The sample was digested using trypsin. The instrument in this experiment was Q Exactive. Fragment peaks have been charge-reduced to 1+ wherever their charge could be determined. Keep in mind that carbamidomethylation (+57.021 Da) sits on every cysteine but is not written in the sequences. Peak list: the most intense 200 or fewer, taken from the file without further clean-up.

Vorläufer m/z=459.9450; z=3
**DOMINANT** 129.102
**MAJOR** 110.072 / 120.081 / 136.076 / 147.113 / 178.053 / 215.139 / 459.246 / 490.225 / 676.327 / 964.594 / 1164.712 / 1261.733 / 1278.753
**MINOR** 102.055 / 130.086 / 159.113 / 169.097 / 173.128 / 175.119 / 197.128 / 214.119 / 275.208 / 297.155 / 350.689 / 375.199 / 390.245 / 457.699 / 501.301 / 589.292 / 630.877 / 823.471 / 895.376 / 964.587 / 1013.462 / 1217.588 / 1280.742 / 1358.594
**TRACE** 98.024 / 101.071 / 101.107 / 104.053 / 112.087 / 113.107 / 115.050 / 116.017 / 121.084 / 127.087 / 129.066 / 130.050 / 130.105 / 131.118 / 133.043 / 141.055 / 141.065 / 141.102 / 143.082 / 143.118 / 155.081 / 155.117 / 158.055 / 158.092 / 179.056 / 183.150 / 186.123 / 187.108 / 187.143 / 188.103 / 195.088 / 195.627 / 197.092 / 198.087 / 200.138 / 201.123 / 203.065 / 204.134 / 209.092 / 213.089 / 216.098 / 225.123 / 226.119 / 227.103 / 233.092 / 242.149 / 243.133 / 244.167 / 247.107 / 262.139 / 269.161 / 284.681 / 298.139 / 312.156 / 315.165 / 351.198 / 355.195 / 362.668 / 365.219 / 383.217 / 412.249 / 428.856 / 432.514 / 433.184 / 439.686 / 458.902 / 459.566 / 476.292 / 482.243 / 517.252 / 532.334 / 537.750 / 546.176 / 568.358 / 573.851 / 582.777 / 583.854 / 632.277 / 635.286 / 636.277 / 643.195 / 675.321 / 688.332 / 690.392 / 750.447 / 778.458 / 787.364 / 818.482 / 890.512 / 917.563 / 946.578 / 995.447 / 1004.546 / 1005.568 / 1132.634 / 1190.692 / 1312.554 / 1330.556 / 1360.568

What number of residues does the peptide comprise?
The peptide is 12 residues long.

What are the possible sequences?
VNTVPRPIPEKK
P(correct): 0.99

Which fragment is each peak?
- imm K, 101.107
- imm E, 102.055
- imm R-17, 112.087
- y(1)-18, 129.102
- y(1)-17, 130.086
- y(1)-18 isotope, 130.105
- y(1), 147.113
- a(2), 186.123
- b(2)-17, 197.092
- b(2), 214.119
- y(4)-18^2+, 242.149
- y(2), 275.208
- b(3)-18, 297.155
- b(3)-17, 298.139
- b(3), 315.165
- int(PEK), 355.195
- y(4), 501.301
- y(9)^2+, 532.334
- y(10)-18^2+, 573.851
- y(11)-18^2+, 630.877
- int(PRPIPE), 690.392
- y(8)-18, 946.578
- y(8), 964.594
- y(10), 1164.712
- y(11)-17, 1261.733
- y(11), 1278.753

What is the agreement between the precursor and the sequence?
A theoretical m/z of 459.9453 puts the error at -0.6 ppm.

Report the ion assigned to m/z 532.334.
Ion y(9)^2+ is the peak at m/z 532.334: the last 9 residues (VPRPIPEKK), charge 2+.